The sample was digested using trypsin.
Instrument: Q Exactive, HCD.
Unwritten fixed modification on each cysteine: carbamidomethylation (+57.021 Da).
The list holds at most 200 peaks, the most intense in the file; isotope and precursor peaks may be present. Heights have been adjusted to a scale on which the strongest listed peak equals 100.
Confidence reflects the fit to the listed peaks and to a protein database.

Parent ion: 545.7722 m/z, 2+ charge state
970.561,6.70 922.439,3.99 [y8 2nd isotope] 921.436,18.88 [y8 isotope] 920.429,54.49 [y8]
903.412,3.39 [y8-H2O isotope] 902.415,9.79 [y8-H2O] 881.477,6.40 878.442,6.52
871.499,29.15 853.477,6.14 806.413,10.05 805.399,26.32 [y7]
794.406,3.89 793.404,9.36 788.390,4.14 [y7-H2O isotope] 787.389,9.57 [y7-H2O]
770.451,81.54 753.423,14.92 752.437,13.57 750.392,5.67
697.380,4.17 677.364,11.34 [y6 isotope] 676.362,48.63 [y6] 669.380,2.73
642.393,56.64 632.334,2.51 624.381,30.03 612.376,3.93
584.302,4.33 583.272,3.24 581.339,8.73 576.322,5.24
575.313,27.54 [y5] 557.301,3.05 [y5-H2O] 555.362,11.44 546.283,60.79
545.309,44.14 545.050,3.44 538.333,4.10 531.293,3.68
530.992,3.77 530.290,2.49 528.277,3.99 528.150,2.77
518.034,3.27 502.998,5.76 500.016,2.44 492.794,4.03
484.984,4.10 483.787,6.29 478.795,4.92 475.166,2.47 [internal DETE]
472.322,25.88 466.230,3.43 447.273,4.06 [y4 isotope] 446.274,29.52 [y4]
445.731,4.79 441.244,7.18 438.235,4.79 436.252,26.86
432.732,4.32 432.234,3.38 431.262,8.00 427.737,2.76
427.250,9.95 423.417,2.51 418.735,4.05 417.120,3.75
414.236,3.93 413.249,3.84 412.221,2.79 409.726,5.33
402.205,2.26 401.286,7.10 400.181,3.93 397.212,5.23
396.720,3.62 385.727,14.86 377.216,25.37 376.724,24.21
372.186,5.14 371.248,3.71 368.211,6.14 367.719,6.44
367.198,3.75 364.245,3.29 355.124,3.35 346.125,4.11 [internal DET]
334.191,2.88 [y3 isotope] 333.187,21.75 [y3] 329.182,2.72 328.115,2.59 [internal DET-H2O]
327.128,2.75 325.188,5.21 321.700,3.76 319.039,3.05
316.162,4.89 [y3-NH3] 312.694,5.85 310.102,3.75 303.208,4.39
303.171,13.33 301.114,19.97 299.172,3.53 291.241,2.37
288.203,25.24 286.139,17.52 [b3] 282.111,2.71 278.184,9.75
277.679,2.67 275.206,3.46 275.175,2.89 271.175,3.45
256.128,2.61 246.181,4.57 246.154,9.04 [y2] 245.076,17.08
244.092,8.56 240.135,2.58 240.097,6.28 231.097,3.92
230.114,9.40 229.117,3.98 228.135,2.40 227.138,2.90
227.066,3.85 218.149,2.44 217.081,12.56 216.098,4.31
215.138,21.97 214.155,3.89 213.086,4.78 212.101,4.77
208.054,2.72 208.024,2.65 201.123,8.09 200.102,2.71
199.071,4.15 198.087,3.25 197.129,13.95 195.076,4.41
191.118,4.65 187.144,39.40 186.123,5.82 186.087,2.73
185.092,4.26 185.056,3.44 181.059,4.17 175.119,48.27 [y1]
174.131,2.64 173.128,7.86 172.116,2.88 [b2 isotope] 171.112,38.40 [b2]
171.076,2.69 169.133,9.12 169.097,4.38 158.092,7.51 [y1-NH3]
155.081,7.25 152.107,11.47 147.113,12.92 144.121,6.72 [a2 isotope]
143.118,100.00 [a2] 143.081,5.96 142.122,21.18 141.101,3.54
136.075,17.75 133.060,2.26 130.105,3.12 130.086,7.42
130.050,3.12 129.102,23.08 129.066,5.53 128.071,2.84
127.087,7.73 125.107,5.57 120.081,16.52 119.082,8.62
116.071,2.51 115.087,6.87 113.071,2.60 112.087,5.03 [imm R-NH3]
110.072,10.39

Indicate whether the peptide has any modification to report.
No, none.

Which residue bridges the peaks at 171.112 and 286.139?
The step is 115.027; aspartate (D) has residue mass 115.027 and matches it.

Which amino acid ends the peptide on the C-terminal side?
R, that is, arginine.

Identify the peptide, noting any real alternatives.
GLDETEISAR
Chance of being right: 0.99

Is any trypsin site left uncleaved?
Zero.

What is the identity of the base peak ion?
The ion a2 accounts for m/z 143.118: the first 2 residues (GL), charge 1+, minus CO.

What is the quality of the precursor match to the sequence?
The m/z should be 545.7724 in theory, so the error is -0.3 ppm.

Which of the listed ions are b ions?
b2 and b3.